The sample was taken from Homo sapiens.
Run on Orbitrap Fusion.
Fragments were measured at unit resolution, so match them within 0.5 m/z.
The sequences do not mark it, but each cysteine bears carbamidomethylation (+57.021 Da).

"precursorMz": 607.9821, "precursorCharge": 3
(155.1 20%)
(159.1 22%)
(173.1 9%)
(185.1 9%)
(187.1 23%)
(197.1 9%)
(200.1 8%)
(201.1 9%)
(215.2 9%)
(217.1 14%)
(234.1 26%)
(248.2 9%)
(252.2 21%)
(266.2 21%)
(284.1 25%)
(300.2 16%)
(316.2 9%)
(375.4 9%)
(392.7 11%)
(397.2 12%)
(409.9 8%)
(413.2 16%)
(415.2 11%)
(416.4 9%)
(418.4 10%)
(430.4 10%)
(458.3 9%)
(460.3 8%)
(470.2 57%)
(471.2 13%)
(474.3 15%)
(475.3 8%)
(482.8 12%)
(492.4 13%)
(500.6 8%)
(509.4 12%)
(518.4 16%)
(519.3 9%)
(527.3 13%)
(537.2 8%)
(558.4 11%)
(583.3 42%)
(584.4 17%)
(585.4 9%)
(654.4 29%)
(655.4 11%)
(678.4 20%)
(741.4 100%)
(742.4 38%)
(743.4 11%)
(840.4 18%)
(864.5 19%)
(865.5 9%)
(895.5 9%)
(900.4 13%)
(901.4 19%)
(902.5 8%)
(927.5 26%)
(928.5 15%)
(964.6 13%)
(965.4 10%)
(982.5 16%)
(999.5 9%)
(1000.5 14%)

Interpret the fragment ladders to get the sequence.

The precursor sits at m/z 607.9821 with charge 3+, so the neutral mass is 1820.924 Da.

We read the y series from the C-terminus, starting from water plus a proton (19.018):
y? 155.1: +136.1 = residues left unassigned
y? 284.1: +129.0 = E
y? 413.2: +129.1 = E
y? 470.2: +57.0 = G
y? 583.3: +113.1 = L/I
y? 654.4: +71.1 = A
y? 741.4: +87.0 = S
y? 840.4: +99.0 = V
y? 927.5: +87.1 = S
What is left from the last y ion to MH+: 894.4 = residues left unassigned

b ladder, starting at 1.007 for a proton, read from the N-terminus:
b2 252.2: +251.2 = a gap, perhaps H + N
b3 415.2: +163.0 = Y
b? 895.5: +480.3 = residues left unassigned
b? 982.5: +87.0 = S

Combined: [251.2]Y[480.3]SVSALGEE[136.1]. These steps give only the mass of each gap. Read L as L or I.

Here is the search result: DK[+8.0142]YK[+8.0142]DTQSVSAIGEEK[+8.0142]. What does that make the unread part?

- DK[+8.0142]: calculated 251.136, observed 251.2
- K[+8.0142]DTQ: calculated 480.242, observed 480.3
- K[+8.0142]: calculated 136.109, observed 136.1
Whole peptide: calculated 1820.922 Da, measured 1820.924.

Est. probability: 99%
Fragment assignments: 155.1 y1, 234.1 b2-18, 252.2 b2, 266.2 y2-18, 284.1 y2, 397.2 b3-18, 413.2 y3, 415.2 b3, 470.2 y4, 471.2 y4 13C, 583.3 y5, 584.4 y5 13C, 654.4 y6, 655.4 y6 13C, 741.4 y7, 742.4 y7 13C, 840.4 y8, 895.5 b7, 927.5 y9, 928.5 y9 13C, 982.5 b8